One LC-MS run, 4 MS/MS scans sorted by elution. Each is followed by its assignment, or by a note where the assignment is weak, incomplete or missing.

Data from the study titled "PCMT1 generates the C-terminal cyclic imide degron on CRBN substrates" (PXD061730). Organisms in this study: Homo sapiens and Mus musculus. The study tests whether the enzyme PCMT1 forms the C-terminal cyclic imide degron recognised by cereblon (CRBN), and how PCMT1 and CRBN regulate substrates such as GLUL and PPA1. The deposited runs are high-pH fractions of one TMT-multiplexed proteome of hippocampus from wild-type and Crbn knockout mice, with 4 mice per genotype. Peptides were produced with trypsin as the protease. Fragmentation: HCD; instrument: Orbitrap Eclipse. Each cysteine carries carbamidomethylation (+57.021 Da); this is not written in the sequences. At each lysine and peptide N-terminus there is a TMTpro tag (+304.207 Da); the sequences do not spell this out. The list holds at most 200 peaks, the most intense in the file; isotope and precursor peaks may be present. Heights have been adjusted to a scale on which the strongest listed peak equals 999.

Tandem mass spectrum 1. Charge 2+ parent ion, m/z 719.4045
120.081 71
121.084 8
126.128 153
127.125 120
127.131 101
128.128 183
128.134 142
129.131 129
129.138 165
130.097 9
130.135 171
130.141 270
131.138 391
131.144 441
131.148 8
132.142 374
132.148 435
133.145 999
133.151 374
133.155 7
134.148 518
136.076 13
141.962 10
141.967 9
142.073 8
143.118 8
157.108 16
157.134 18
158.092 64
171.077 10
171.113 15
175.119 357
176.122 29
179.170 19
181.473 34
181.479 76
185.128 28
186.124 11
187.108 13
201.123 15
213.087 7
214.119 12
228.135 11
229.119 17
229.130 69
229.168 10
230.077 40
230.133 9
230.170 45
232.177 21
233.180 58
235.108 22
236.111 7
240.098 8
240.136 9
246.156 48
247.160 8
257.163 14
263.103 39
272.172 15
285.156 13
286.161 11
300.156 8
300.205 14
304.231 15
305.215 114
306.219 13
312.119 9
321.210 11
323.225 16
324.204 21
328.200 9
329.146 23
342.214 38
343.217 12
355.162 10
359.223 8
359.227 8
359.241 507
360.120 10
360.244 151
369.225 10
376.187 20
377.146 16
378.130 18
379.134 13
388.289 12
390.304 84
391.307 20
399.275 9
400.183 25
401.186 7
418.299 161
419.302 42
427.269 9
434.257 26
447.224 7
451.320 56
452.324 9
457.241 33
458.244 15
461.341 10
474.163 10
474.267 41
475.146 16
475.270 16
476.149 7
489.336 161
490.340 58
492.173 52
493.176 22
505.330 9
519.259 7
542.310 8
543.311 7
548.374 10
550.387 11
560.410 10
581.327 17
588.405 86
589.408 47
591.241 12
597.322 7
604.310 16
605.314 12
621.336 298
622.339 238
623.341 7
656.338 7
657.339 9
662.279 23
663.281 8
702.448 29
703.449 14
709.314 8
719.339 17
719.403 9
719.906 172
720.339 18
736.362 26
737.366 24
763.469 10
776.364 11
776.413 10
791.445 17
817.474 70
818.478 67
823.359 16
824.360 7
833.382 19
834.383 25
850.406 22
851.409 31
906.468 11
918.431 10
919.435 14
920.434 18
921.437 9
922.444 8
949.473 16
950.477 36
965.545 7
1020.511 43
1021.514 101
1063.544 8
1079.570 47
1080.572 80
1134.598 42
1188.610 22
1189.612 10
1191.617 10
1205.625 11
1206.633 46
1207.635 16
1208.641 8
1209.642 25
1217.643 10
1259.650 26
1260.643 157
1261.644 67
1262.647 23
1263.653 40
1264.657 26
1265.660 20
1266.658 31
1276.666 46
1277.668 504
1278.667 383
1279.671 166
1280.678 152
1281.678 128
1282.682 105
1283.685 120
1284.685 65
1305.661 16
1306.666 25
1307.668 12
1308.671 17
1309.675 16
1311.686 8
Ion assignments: 133.145 reporter ion, 134.148 reporter ion, 359.241 y3, 131.144 reporter ion, 132.148 reporter ion, 131.138 reporter ion, 132.142 reporter ion, 133.151 reporter ion, 175.119 y1, 621.336 y5, 130.141 reporter ion, 622.339 y5 iso1, 128.128 reporter ion, 130.135 reporter ion, 129.138 reporter ion, 489.336 b2, 418.299 b1, 126.128 reporter ion, 360.244 y3 iso1, 128.134 reporter ion, 129.131 reporter ion, 127.125 reporter ion, 305.215 cleaved tag, 127.131 reporter ion, 588.405 b3, 390.304 a1, 120.081 imm(F), 817.474 b5, 229.130 y2-NH3, 818.478 b5 iso1, 158.092 y1-NH3, 490.340 b2 iso1, 492.173 int NDFD, 246.156 y2, 1079.570 b7, 589.408 b3 iso1, 1020.511 y9, 419.302 b1 iso1, 474.267 y4, 230.077 int ND, 263.103 int DF, 342.214 y3-NH3, 457.241 y4-NH3, 176.122 y1 iso1, 702.448 b4, 185.128 int LA, 736.362 y6, 400.183 int AVND, 737.366 y6 iso1, 329.146 int VND, 235.108 int DF-CO, 850.406 y7, 493.176 int NDFD iso1, 391.307 a1 iso1, 376.187 int FDL, 833.382 y7-NH3, 378.130 int DFD, 157.134 int LA-CO, 229.119 int DL, 377.146 int NDF, 604.310 y5-NH3, 949.473 y8, 475.270 y4 iso1, 157.108 y1-H2O, 458.244 y4-NH3 iso1, 201.123 int DL-CO, 171.113 int AV, 703.449 b4 iso1, 306.219 cleaved tag iso1, 285.156 int AVN, 605.314 y5-NH3 iso1, 214.119 int VN, 343.217 y3-NH3 iso1, 186.124 int VN-CO, 560.410 a3, 461.341 a2, 719.403 prec 2+, 230.133 y2-NH3 iso1, 121.084 imm(F) iso1, 300.156 int DLA, 131.148 reporter ion, 247.160 y2 iso1, 143.118 int AV-CO, 447.224 int FDLA, 236.111 int DF-CO iso1, 133.155 reporter ion, 401.186 int AVND iso1, 623.341 y5 iso2
Likeliest peptide: LAVNDFDLAR
Certainty: firm, 99%
Precursor mass error: -0.3 ppm
Matched intensity: 69%
Organism: Mus musculus

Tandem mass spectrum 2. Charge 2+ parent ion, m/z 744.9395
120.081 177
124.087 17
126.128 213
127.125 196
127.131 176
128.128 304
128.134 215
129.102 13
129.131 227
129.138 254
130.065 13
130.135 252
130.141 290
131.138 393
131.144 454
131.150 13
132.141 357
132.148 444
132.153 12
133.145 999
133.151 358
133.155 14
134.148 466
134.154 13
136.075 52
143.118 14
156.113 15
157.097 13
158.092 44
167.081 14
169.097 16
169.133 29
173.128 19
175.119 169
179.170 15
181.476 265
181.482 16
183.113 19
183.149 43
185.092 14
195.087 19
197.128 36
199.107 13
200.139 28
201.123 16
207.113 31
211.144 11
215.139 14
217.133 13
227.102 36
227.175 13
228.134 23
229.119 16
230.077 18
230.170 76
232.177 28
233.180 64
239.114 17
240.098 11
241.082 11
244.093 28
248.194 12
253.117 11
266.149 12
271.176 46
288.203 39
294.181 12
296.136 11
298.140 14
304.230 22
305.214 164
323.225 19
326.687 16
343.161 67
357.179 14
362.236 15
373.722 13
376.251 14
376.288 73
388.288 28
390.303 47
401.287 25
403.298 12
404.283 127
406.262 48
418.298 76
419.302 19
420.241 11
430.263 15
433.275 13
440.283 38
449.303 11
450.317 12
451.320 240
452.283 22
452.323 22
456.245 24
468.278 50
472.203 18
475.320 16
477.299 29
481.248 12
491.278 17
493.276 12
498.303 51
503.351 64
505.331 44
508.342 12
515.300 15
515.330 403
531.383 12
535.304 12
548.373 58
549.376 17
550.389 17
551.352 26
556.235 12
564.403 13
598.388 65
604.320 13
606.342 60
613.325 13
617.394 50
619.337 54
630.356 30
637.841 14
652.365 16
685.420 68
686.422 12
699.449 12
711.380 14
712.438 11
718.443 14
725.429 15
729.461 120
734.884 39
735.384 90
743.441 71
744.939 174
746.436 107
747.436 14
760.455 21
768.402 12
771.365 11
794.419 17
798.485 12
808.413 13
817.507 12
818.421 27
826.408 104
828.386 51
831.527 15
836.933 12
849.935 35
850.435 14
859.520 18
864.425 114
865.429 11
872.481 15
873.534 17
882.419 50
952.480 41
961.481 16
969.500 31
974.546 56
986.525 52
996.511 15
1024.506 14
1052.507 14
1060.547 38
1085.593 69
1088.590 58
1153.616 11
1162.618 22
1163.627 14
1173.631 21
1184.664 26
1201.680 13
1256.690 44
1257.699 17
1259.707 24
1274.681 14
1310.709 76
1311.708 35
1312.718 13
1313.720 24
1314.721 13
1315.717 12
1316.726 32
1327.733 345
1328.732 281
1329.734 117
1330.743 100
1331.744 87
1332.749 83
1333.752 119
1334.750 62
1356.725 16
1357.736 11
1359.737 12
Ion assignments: 133.145 reporter ion, 134.148 reporter ion, 131.144 reporter ion, 132.148 reporter ion, 515.330 y4, 131.138 reporter ion, 133.151 reporter ion, 132.141 reporter ion, 128.128 reporter ion, 130.141 reporter ion, 129.138 reporter ion, 130.135 reporter ion, 129.131 reporter ion, 128.134 reporter ion, 126.128 reporter ion, 127.125 reporter ion, 127.131 reporter ion, 744.939 prec 2+, 175.119 y1, 305.214 cleaved tag, 404.283 b1, 376.288 a1, 1085.593 y9, 343.161 int VNE, 503.351 b2, 1088.590 b7, 974.546 b6, 986.525 y8, 498.303 y4-NH3, 617.394 b3, 271.176 y2-NH3, 158.092 y1-NH3, 288.203 y2, 969.500 y8-NH3, 630.356 y5, 401.287 y3, 456.245 int VNEI, 472.203 int NEID, 859.520 b5, 725.429 y6-H2O, 831.527 a5, 872.481 y7, 357.179 int NEI, 133.155 reporter ion, 131.150 reporter ion, 134.154 reporter ion, 1201.680 b8, 613.325 y5-NH3, 132.153 reporter ion
Likeliest peptide: VVNEIDNILR
Certainty: firm, 99%
Precursor mass error: +0.8 ppm
Matched intensity: 58%

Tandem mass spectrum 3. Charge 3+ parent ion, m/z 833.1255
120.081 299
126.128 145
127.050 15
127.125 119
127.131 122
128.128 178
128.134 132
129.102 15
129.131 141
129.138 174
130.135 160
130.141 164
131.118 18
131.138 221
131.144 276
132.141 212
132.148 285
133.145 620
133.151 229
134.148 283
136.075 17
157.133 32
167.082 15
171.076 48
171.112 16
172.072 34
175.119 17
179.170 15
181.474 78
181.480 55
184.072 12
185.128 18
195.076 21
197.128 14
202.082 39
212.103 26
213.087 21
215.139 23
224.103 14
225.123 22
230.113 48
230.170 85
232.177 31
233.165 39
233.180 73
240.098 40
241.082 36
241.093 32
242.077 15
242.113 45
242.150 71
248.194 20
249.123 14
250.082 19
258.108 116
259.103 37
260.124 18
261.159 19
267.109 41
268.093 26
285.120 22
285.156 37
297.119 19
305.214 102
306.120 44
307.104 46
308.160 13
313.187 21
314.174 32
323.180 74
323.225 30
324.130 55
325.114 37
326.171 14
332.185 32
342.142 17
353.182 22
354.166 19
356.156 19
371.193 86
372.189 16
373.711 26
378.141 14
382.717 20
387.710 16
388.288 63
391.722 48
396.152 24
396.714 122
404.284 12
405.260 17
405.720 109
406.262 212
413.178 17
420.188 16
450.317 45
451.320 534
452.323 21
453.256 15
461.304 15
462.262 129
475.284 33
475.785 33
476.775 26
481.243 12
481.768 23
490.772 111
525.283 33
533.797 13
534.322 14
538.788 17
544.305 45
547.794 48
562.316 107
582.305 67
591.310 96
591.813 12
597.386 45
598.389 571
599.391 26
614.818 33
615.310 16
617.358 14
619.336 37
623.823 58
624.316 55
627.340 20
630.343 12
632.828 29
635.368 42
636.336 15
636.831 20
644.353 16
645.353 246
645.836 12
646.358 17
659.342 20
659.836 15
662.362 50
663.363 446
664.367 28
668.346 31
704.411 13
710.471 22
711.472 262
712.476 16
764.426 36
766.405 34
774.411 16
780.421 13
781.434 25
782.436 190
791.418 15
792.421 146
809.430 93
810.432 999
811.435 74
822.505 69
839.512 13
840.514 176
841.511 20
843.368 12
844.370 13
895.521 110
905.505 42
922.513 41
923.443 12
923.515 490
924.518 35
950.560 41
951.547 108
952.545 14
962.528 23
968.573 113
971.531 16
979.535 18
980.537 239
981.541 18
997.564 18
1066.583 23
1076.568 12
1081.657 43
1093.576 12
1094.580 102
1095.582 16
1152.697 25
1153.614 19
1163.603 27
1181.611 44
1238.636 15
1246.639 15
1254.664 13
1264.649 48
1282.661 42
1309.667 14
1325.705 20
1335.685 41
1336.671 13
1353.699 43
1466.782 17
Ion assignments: 810.432 b5, 133.145 reporter ion, 451.320 y1, 663.363 b4, 120.081 imm(F), 132.148 reporter ion, 134.148 reporter ion, 131.144 reporter ion, 645.353 b4-H2O, 980.537 b7, 133.151 reporter ion, 131.138 reporter ion, 406.262 b1, 132.141 reporter ion, 782.436 a5, 128.128 reporter ion, 129.138 reporter ion, 130.141 reporter ion, 130.135 reporter ion, 792.421 b5-H2O, 126.128 reporter ion, 129.131 reporter ion, 128.134 reporter ion, 127.131 reporter ion, 127.125 reporter ion, 258.108 int EGA, 562.316 y7-NH3 2+, 305.214 cleaved tag, 811.435 b5 iso1, 242.150 int GLA, 635.368 a4, 240.098 int EGA-H2O, 664.367 b4 iso1, 962.528 b7-H2O, 452.323 y1 iso1, 981.541 b7 iso1, 136.075 imm(Y), 646.358 b4-H2O iso1, 952.545 a7, 481.243 int FGLY
Likeliest peptide: TEGAFGLYRGLAPNFM[Oxidation]K isolated at M+1
Certainty: speculative, 35%
Lower-ranked matches: TEGAFLGYRGLAPNFM[Oxidation]K isolated at M+1 - speculative, 15%; something unlisted - tentative, 50%
The peaks leave doubt about the order of one residue pair.

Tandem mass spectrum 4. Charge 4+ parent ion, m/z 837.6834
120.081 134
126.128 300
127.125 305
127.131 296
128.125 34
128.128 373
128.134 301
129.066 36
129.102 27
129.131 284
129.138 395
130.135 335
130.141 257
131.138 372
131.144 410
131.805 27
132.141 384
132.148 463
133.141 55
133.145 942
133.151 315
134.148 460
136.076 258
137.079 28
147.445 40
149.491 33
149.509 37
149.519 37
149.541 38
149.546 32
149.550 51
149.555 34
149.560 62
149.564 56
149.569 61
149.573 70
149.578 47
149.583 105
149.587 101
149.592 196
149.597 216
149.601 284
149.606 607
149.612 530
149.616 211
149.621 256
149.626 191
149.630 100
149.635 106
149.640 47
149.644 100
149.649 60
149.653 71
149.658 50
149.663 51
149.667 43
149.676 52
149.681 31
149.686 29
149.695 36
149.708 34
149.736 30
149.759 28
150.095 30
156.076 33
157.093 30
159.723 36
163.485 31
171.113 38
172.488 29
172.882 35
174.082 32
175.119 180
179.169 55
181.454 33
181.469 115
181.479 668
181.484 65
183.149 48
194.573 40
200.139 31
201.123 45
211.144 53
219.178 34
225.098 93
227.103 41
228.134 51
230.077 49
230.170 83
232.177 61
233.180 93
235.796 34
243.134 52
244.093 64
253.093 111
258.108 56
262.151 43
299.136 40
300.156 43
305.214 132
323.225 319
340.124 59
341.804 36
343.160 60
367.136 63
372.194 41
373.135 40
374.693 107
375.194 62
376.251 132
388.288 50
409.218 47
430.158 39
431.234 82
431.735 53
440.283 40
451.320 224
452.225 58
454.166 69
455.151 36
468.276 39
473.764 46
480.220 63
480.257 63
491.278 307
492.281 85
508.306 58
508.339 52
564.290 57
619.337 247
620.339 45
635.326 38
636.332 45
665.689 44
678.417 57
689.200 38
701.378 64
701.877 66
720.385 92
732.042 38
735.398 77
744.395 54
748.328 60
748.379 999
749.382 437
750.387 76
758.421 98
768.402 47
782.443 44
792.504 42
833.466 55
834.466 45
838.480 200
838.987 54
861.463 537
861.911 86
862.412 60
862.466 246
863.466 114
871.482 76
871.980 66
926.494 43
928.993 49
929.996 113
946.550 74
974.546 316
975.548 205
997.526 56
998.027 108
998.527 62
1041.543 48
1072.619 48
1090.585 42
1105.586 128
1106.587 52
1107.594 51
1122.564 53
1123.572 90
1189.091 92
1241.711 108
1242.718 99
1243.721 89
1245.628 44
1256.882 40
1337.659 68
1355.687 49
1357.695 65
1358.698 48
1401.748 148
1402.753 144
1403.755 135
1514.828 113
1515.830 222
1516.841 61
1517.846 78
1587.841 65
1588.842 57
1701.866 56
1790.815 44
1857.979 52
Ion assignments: 748.379 b4, 133.145 reporter ion, 861.463 b5, 132.148 reporter ion, 134.148 reporter ion, 749.382 b4 iso1, 131.144 reporter ion, 129.138 reporter ion, 132.141 reporter ion, 128.128 reporter ion, 131.138 reporter ion, 130.135 reporter ion, 974.546 b6, 133.151 reporter ion, 491.278 b2, 127.125 reporter ion, 128.134 reporter ion, 126.128 reporter ion, 127.131 reporter ion, 129.131 reporter ion, 136.076 imm(Y), 130.141 reporter ion, 619.337 b3, 862.466 b5 iso1, 975.548 b6 iso1, 175.119 y1, 120.081 imm(F), 376.251 b1, 305.214 cleaved tag, 1105.586 b7, 863.466 b5 iso2, 720.385 a4, 492.281 b2 iso1, 431.234 y8-H2O 2+, 750.387 b4 iso2, 946.550 a6, 454.166 int SHDN, 367.136 int HDN, 480.220 int HDNI, 343.160 int DNI, 340.124 int SHD, 133.141 reporter ion, 833.466 a5, 431.735 y8-H2O 2+ iso1, 1106.587 b7 iso1, 1107.594 b7 iso2, 1355.687 b9, 834.466 a5 iso1, 620.339 b3 iso1, 373.135 int DQE, 128.125 reporter ion, 137.079 imm(Y) iso1
Likeliest peptide: ADQELLMYSHDNIICGITSVAFSRSGR isolated at M+3
Certainty: fair, 80%
Lower-ranked matches: ADQELLMYSHDN[Deamidated]IICGITSVAFSRSGR isolated at M+2 - speculative, 10%
Either deamidation, or the instrument picked a heavier isotope.